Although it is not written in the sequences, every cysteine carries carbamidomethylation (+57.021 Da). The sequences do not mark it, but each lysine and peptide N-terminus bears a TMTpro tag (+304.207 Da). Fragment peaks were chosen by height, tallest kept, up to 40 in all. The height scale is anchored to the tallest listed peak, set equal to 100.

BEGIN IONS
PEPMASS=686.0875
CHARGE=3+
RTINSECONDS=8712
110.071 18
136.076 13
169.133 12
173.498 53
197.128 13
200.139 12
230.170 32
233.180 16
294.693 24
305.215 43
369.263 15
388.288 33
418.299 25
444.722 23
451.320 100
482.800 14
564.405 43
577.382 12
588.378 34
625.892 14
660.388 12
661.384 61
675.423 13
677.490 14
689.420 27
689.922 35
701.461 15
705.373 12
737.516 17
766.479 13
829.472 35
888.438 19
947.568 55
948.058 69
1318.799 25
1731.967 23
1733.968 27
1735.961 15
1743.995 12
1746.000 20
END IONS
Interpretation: LLYNRPGTVSSLK
P(correct): 0.90
Mods: only the fixed ones
Calculated monoisotopic mass: 2055.2338 Da
Precursor mass error: +3.4 ppm
Matched intensity: 27%
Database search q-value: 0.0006
Species: Mus musculus
Measured neutral mass: 2055.241 Da
Order not shown by the fragments: L2-R5, P6-S11
Peak annotations: 451.320 [y1], 947.568 [b5-NH3], 564.405 [y2], 305.215 [whole tag], 418.299 [b1], 482.800 [b5++], 136.076 [Imm-Y]

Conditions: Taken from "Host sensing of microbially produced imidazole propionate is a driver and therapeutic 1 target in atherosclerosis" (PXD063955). Taxonomy: Mus musculus. The digest was prepared with trypsin. Mass spectrometer Orbitrap Fusion, fragmentation HCD.